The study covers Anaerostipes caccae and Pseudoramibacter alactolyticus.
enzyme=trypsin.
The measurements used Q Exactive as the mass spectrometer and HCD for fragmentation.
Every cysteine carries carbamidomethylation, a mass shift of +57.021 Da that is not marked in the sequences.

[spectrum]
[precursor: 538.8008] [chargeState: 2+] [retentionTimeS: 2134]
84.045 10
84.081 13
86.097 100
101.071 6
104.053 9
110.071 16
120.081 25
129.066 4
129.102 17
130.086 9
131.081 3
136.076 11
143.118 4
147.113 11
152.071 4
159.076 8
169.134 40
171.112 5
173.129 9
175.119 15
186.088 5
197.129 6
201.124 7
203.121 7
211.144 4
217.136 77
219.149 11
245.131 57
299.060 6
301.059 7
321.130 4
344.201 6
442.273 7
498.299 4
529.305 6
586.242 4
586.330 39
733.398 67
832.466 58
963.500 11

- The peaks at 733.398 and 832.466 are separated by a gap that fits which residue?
  The difference is 99.068, which corresponds to valine (V), residue mass 99.068.

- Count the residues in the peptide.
  Peptide length = 10 residues.

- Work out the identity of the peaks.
  86.097 imm L/I, 104.053 imm M, 120.081 imm F, 175.119 y1, 211.144 int. PI, 217.136 a2, 245.131 b2, 344.201 b3, 442.273 y4, 529.305 y5, 586.330 y6, 733.398 y7, 832.466 y8, 963.500 y9

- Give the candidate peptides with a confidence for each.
  IMVFGSGPIR
Estimated confidence: high